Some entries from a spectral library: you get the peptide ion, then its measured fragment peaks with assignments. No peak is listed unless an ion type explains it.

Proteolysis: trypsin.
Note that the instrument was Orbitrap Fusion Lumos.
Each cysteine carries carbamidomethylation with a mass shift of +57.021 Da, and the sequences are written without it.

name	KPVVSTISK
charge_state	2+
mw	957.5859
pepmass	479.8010
| Ion m/z | Abund % | assignment |
| ---: | ---: | ---: |
| 101.1071 | 5 | a1+ |
| 129.1021 | 34 | y1-H2O+ |
| 130.0863 | 8 | y1-NH3+ |
| 147.1126 | 13 | y1+ |
| 169.1332 | 13 | int(PV-CO) |
| 197.1281 | 13 | int(PV) |
| 204.1337 | 6 | b4-NH3++ |
| 208.1440 | 2 | b2-H2O+ |
| 209.1279 | 2 | b2-NH3+ |
| 216.1344 | 6 | y2-H2O+ |
| 226.1547 | 5 | b2+ |
| 234.1444 | 21 | y2+ |
| 296.1956 | 10 | int(PVV) |
| 307.2118 | 4 | b3-H2O+ |
| 325.2230 | 3 | b3+ |
| 347.2281 | 3 | y3+ |
| 383.2281 | 5 | int(PVVS) |
| 401.2396 | 2 | int(VSTI) |
| 424.2892 | 3 | b4+ |
| 470.7957 | 7 | parent-H2O++ |
| 484.2744 | 5 | int(PVVST) |
| 535.3066 | 15 | y5+ |
| 594.3651 | 2 | b6-H2O+ |
| 595.3453 | 2 | b6-NH3+ |
| 597.3610 | 2 | int(PVVSTI) |
| 612.3728 | 7 | b6+ |
| 634.3753 | 30 | y6+ |
| 707.4453 | 3 | b7-H2O+ |
| 725.4529 | 8 | b7+ |
| 733.4437 | 24 | y7+ |
| 794.4764 | 3 | b8-H2O+ |
| 812.4856 | 8 | b8+ |
| 830.4968 | 100 | y8+ |
ID confidence: very high

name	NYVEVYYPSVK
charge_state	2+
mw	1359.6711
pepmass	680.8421
| Ion m/z | Abund % | assignment |
| ---: | ---: | ---: |
| 129.1020 | 3 | y1-H2O+ |
| 130.0858 | 2 | y1-NH3+ |
| 136.0755 | 32 | Y immonium |
| 147.1125 | 4 | y1+ |
| 167.0810 | 2 | int(PS-H2O) |
| 185.0917 | 3 | int(PS) |
| 201.1227 | 5 | int(VE-CO) |
| 229.1180 | 12 | int(VE) |
| 235.1435 | 7 | int(YV-CO) |
| 246.1804 | 6 | y2+ |
| 250.1182 | 100 | a2+ |
| 261.0867 | 4 | b2-NH3+ |
| 263.1392 | 4 | int(YV) |
| 266.1498 | 7 | int(PSV-H2O) |
| 278.1132 | 37 | b2+ |
| 284.1602 | 5 | int(PSV) |
| 327.1334 | 3 | int(YY) |
| 328.1862 | 8 | int(VEV) |
| 333.2122 | 4 | y3+ |
| 359.1709 | 4 | b3-H2O+ |
| 360.1538 | 6 | b3-NH3+ |
| 374.1701 | 3 | int(YVE-H2O) |
| 377.1810 | 29 | b3+ |
| 392.1813 | 12 | int(YVE) |
| 412.2554 | 8 | y4-H2O+ |
| 426.2028 | 2 | int(VYY) |
| 430.2654 | 90 | y4+ |
| 491.2476 | 4 | int(YVEV) |
| 506.2249 | 5 | b4+ |
| 555.2427 | 4 | int(EVYY) |
| 575.3220 | 3 | y5-H2O+ |
| 593.3300 | 24 | y5+ |
| 756.3914 | 27 | y6+ |
| 855.4572 | 21 | y7+ |
| 966.4878 | 8 | y8-H2O+ |
| 984.5014 | 42 | y8+ |
| 1083.5699 | 31 | y9+ |
ID confidence: very high

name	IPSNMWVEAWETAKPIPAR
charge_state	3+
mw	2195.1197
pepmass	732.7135
| Ion m/z | Abund % | assignment |
| ---: | ---: | ---: |
| 102.0547 | 3 | E immonium |
| 157.0966 | 5 | int(PS-CO) |
| 159.0914 | 24 | W immonium |
| 175.1188 | 8 | y1+ |
| 183.1490 | 9 | a2+ |
| 185.0918 | 9 | int(PS) |
| 200.1386 | 4 | int(AK) |
| 202.0820 | 6 | int(SN) |
| 211.1434 | 7 | b2+ |
| 281.1243 | 5 | int(PSN-H2O) |
| 299.1341 | 16 | int(PSN) |
| 318.1273 | 4 | int(MW) |
| 326.1821 | 7 | y3-NH3+ |
| 333.1224 | 6 | int(SNM) |
| 343.2077 | 20 | y3+ |
| 387.1628 | 3 | int(EAW) |
| 412.2211 | 3 | b4+ |
| 427.2626 | 3 | y8++ |
| 430.1729 | 11 | int(PSNM) |
| 432.1686 | 4 | int(NMW) |
| 486.2346 | 3 | int(WVEA) |
| 519.1978 | 4 | int(SNMW) |
| 553.3447 | 100 | y5+ |
| 616.2577 | 14 | int(PSNMW) |
| 681.4390 | 25 | y6+ |
| 715.3243 | 10 | int(PSNMWV) |
| 752.4763 | 19 | y7+ |
| 853.5246 | 28 | y8+ |
| 957.4471 | 4 | b8+ |
| 964.5481 | 4 | y9-H2O+ |
| 982.5685 | 31 | y9+ |
| 984.9901 | 3 | y17-NH3++ |
| 1028.4847 | 7 | b9+ |
| 1168.6432 | 32 | y10+ |
| 1239.6827 | 29 | y11+ |
| 1350.7155 | 7 | y12-H2O+ |
| 1368.7230 | 50 | y12+ |
| 1467.7935 | 47 | y13+ |
| 1636.8494 | 3 | y14-NH3+ |
| 1784.9180 | 15 | y15+ |
| 1898.9539 | 15 | y16+ |
| 1985.9824 | 27 | y17+ |
| 2066.0220 | 13 | y18-NH3+ |
| 2083.0410 | 30 | y18+ |
ID confidence: very high

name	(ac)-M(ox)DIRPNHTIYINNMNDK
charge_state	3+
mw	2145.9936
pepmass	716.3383
| Ion m/z | Abund % | assignment |
| ---: | ---: | ---: |
| 110.0711 | 51 | H immonium |
| 129.1018 | 19 | y1-H2O+ |
| 130.0861 | 12 | y1-NH3+ |
| 136.0756 | 13 | Y immonium |
| 147.1127 | 17 | y1+ |
| 190.0528 | 33 | b1+ |
| 262.1391 | 23 | y2+ |
| 359.1548 | 13 | y3-NH3+ |
| 376.1820 | 32 | y3+ |
| 507.2245 | 18 | y4+ |
| 621.2648 | 18 | y5+ |
| 721.3625 | 31 | b6-CH4SO+ |
| 735.3058 | 56 | y6+ |
| 785.3603 | 71 | b6+ |
| 848.3902 | 42 | y7+ |
| 858.4218 | 34 | b7-CH4SO+ |
| 894.4237 | 56 | a7+ |
| 913.4553 | 19 | y15-NH3++ |
| 922.4200 | 88 | b7+ |
| 994.4229 | 13 | y8-NH3+ |
| 995.4681 | 27 | a8+ |
| 1005.4536 | 98 | b8-H2O+ |
| 1011.4531 | 100 | y8+ |
| 1023.4651 | 78 | b8+ |
| 1118.5457 | 33 | b9-H2O+ |
| 1124.5396 | 43 | y9+ |
| 1136.5496 | 24 | b9+ |
| 1281.6013 | 19 | b10-H2O+ |
| 1299.6140 | 26 | b10+ |
| 1508.7269 | 12 | b12-H2O+ |
| 1824.9082 | 18 | y15-H2O+ |
ID confidence: very high

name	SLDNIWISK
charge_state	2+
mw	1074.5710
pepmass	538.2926
| Ion m/z | Abund % | assignment |
| ---: | ---: | ---: |
| 129.1021 | 5 | y1-H2O+ |
| 130.0859 | 3 | y1-NH3+ |
| 147.1127 | 5 | y1+ |
| 159.0914 | 3 | W immonium |
| 173.1282 | 100 | a2+ |
| 200.1382 | 1 | int(NI-CO) |
| 201.1230 | 18 | b2+ |
| 216.1337 | 3 | y2-H2O+ |
| 228.1342 | 2 | int(NI) |
| 229.1181 | 1 | int(LD) |
| 230.0766 | 9 | int(DN) |
| 234.1445 | 21 | y2+ |
| 272.1748 | 4 | int(IW-CO) |
| 298.1394 | 1 | b3-H2O+ |
| 300.1702 | 5 | int(IW) |
| 316.1487 | 5 | b3+ |
| 343.1607 | 20 | int(LDN) |
| 347.2283 | 14 | y3+ |
| 369.1914 | 1 | int(WIS-H2O) |
| 387.2015 | 3 | int(WIS) |
| 412.1833 | 1 | b4-H2O+ |
| 413.1654 | 2 | b4-NH3+ |
| 414.2127 | 4 | int(NIW) |
| 430.1926 | 3 | b4+ |
| 456.2436 | 1 | int(LDNI) |
| 515.2850 | 3 | a5+ |
| 526.2509 | 2 | b5-NH3+ |
| 529.2388 | 15 | int(DNIW) |
| 533.3073 | 22 | y4+ |
| 543.2752 | 3 | b5+ |
| 646.3915 | 7 | y5+ |
| 712.3276 | 2 | b6-NH3+ |
| 729.3514 | 2 | b6+ |
| 760.4331 | 11 | y6+ |
| 857.4512 | 2 | y7-H2O+ |
| 858.4365 | 4 | y7-NH3+ |
| 875.4602 | 50 | y7+ |
| 988.5381 | 1 | y8+ |
ID confidence: very high